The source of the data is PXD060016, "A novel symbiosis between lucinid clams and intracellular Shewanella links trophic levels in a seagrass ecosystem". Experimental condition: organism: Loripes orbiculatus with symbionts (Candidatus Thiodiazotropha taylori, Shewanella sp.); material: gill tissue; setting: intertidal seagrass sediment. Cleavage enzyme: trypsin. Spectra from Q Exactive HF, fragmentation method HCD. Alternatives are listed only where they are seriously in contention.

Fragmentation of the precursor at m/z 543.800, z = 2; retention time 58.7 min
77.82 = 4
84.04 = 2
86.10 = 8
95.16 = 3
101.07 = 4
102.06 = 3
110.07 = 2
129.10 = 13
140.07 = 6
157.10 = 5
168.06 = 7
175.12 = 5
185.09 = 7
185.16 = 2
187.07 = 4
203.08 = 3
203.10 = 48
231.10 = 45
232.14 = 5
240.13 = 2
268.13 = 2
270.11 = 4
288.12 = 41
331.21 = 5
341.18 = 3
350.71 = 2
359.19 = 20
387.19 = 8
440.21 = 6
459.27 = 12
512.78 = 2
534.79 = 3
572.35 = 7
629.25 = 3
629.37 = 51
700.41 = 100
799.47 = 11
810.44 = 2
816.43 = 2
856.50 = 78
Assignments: immonium E-18 at 84.04, immonium L/I at 86.10, immonium Q at 101.07, immonium E at 102.06, internal GV-28 at 129.10, internal GV at 157.10, y1 at 175.12, internal EG at 187.07, a2 at 203.10, b2 at 231.10, y2 at 232.14, b3-18 at 270.11, b3 at 288.12, y3 at 331.21, y7(2+) at 350.71, a4 at 359.19, b4 at 387.19, b5-18 at 440.21, y4 at 459.27, parent-18(2+) at 534.79, y5 at 572.35, y6 at 629.37, y7 at 700.41, y8 at 799.47, y9 at 856.50
Hits:
1) TEGVAGLQVGR - very high
Chemical formula: C45H79N15O16; Theoretical neutral mass: 1085.5829 Da; Intensity explained: 91%; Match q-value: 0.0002; Residues the ladder does not order: T1-E2